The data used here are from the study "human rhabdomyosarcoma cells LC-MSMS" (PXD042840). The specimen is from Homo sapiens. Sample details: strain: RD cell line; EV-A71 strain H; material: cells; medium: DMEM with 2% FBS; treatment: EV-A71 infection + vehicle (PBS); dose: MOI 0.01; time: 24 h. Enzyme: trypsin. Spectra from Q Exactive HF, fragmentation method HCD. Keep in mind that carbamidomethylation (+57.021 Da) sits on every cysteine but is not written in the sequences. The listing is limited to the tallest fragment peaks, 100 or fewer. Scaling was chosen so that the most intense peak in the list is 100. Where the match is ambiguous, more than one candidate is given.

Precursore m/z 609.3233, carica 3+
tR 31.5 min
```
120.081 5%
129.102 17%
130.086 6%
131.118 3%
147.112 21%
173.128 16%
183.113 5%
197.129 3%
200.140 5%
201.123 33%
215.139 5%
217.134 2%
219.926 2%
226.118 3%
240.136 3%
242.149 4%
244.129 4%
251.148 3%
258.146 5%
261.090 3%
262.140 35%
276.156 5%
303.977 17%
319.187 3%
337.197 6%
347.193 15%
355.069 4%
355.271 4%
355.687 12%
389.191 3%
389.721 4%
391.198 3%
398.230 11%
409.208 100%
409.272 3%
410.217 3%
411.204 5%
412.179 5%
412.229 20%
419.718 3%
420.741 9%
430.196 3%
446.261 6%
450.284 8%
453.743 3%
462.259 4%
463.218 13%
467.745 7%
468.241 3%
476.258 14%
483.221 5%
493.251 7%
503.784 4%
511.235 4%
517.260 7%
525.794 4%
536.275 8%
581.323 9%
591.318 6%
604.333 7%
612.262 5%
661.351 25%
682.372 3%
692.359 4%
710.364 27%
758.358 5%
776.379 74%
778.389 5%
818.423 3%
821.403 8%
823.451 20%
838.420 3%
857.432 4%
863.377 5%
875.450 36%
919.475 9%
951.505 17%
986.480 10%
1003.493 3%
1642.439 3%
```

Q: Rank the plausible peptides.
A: KAHLMEIQVN[Deamidated]GGTVAEK (confidence 0.99)

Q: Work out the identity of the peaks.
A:
129.102,y1-H2O
130.086,y1-NH3
147.112,y1
173.128,int(TV-CO)
183.113,b2-NH3
200.140,b2
201.123,int(TV)
217.134,b4-NH3(2+)
242.149,int(IQ)
251.148,int(HL)
258.146,y2-H2O
261.090,int(ME)
276.156,y2
319.187,b3-H2O
337.197,b3
347.193,y3
355.687,b6(2+)
412.229,b7(2+)
446.261,y4
450.284,b4
467.745,b8-NH3(2+)
476.258,b8(2+)
493.251,y10-H2O(2+)
511.235,int(HLME)
525.794,b9(2+)
581.323,b5
604.333,y6
661.351,y7
682.372,a6
692.359,b6-H2O
710.364,b6
758.358,y8-H2O
776.379,y8
823.451,b7
857.432,y9-H2O
875.450,y9
951.505,b8
986.480,y10-NH3
1003.493,y10

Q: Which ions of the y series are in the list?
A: y1, y2, y3, y4, y6, y7, y8, y9 and y10.